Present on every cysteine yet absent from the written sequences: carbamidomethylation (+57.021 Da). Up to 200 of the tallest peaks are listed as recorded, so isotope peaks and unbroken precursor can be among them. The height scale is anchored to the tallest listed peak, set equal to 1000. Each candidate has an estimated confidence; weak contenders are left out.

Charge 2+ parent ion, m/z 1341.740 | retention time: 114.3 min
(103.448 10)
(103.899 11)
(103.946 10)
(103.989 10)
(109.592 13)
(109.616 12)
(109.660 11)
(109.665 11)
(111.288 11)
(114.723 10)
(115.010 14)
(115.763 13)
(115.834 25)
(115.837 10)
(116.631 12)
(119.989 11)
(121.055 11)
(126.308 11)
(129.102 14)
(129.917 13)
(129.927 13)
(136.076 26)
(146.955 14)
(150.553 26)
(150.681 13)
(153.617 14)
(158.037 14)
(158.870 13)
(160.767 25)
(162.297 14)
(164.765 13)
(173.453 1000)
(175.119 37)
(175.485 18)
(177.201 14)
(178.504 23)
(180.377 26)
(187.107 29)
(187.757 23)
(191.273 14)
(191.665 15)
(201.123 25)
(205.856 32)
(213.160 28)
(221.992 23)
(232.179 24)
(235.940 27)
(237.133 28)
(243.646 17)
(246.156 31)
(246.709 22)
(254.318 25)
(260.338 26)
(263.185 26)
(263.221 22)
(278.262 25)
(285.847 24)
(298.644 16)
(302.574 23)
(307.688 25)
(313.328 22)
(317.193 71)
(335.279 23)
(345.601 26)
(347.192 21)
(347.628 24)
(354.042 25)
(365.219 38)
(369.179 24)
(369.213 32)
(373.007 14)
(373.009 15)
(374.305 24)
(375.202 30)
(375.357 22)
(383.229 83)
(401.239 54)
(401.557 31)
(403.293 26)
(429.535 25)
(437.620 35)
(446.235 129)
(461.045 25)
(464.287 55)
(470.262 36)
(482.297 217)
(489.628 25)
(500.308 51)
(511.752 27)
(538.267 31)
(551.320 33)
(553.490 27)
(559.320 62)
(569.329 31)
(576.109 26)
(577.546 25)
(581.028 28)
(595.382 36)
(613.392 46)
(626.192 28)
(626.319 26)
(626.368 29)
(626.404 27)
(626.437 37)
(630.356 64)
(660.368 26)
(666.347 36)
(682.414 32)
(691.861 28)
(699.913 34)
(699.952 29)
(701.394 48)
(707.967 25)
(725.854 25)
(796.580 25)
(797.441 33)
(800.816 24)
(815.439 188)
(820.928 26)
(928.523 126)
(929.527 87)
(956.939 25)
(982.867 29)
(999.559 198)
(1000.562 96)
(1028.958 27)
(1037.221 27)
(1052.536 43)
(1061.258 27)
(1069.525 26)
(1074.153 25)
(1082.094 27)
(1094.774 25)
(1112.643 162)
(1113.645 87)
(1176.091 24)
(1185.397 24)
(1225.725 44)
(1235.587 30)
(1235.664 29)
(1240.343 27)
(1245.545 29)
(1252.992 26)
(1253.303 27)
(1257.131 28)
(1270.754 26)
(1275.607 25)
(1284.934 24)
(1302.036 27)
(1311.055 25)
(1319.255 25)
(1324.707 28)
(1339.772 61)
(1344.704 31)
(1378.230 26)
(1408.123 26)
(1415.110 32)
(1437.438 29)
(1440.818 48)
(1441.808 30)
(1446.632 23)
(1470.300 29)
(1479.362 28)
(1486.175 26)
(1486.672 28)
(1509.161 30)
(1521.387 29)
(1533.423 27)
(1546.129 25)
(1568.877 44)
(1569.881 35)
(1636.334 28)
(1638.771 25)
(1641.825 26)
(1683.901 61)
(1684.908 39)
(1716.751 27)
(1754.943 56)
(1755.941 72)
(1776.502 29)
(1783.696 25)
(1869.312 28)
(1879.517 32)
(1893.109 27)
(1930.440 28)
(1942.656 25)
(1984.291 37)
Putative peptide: SVLTVISDIADQTNLLALNAAIEAAR
P(correct): 99%
Other possibilities: nothing close
Mods: none; Chemical formula: C116H200N32O40; Intensity explained: 24%; Protein: Methyl-accepting chemotaxis protein (SMUL_0302, A0AA86AJU1); Precursor neutral mass: 2681.465 Da; Order not fixed by the main ion series: S1-V2, L3-T4, S7-D11, L18-N19
Annotation:
mz,ion
175.119,y1+
187.107,b2+
246.156,y2+
317.193,y3+
383.229,b4-H2O+
401.239,b4+
446.235,y4+
482.297,b5-H2O+
500.308,b5+
559.320,y5+
595.382,b6-H2O+
613.392,b6+
630.356,y6+
682.414,b7-H2O+
701.394,y7+
797.441,b8-H2O+
1112.643,y11+
1113.645,y11+ 13C
1225.725,y12+
1339.772,y13+
1440.818,y14+
1568.877,y15+
1569.881,y15+ 13C
1683.901,b16+
1684.908,b16+ 13C
1754.943,b17+
1755.941,b17+ 13C

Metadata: Organisms in this study: Sulfurospirillum multivorans and Sulfurospirillum cavolei NBRC 109482. Cells lysed by bead mill; crude extract run briefly into SDS gel, band excised, reduced, alkylated, trypsin digested, ZipTip desalted; nano-LC C18 90 min gradient, Orbitrap Fusion DDA with HCD. Sample conditions: material: cells; extract: crude extract, short SDS gel cleanup. Protein cleavage by trypsin. For these measurements the instrument was Orbitrap Fusion and fragmentation was done by HCD.